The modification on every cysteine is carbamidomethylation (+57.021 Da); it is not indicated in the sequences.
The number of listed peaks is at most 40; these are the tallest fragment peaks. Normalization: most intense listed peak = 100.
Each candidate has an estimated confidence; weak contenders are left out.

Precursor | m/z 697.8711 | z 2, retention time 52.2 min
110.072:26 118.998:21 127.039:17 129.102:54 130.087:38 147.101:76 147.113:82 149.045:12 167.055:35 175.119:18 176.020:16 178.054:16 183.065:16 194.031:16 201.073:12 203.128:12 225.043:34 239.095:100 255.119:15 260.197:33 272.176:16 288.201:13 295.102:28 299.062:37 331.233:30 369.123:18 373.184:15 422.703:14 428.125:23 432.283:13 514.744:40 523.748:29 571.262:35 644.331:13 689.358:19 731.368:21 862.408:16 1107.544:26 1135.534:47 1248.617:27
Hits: {"RTDSALSMTTALK": 0.99}
Mods: none
Mass error: +3.0 ppm
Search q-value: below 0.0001
Neutral mass: 1393.728 Da
Ions assigned:
- 147.113: y1 +K
- 260.197: y2 +L
- 331.233: y3 +A
- 432.283: y4 +T
- 373.184: b3 +RTD
- 644.331: b6 +SAL
- 731.368: b7 +S
- 862.408: b8 +M
- 1135.534: b11 +TTA
- 1248.617: b12 +L
- 129.102: y1-H2O
- 130.087: y1-NH3
- 422.703: b8-H2O++
- 523.748: b10-H2O++
- 1107.544: a11
- 689.358: precursor-NH3++

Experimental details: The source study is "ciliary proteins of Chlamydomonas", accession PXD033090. The sample was taken from Chlamydomonas reinhardtii. The sample: strain: 21gr (CC-1690, mt+); genotype: wild type; material: cilia. Protein cleavage by trypsin. These are HCD spectra acquired on Q Exactive HF.